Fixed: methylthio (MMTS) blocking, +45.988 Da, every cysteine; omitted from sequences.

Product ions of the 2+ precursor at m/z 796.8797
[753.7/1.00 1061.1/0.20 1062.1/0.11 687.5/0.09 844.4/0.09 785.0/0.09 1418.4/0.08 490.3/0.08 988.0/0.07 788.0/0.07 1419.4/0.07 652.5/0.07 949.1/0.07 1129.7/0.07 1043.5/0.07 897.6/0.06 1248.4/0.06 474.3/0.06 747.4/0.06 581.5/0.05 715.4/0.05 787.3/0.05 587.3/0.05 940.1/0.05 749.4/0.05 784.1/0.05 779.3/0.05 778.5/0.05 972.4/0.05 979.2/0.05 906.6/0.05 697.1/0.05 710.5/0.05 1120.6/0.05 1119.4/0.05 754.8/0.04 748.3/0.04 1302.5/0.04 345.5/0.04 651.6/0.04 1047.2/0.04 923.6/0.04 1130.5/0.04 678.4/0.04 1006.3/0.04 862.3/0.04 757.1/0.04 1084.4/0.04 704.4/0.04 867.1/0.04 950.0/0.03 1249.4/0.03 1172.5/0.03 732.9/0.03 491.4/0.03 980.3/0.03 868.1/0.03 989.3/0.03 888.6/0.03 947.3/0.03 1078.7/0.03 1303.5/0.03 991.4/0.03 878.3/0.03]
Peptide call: GAYEEAQEQLEAVR
Match probability: 99%
Close rivals: none
Modifications: none
Cleavages seen: 8 of 13
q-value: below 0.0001
From protein: Myosin heavy chain, muscle (BEMITA_LOCUS1370, A0A9P0A0Z4)
Protein's organism: Bemisia tabaci
Residues whose order the peaks leave open: G1-E4, A12-R14
Peak assignments: y4 474.3, y5 587.3, y6 715.4, b7 749.4, y7 844.4, b8 878.3, y8 972.4, b9-NH3 989.3, b9 1006.3, y9 1043.5, b10 1119.4, y10 1172.5, b11 1248.4, b11 M+1 1249.4, b12-NH3 1302.5, b12-NH3 M+1 1303.5

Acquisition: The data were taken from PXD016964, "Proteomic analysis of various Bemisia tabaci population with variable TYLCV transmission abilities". Source species: Bemisia tabaci. The sample: material: whole adult insects; medium: cotton seedlings. Proteins were digested with trypsin. For these measurements the instrument was LTQ Orbitrap Velos. Expect fragment mass errors of up to 0.5 m/z.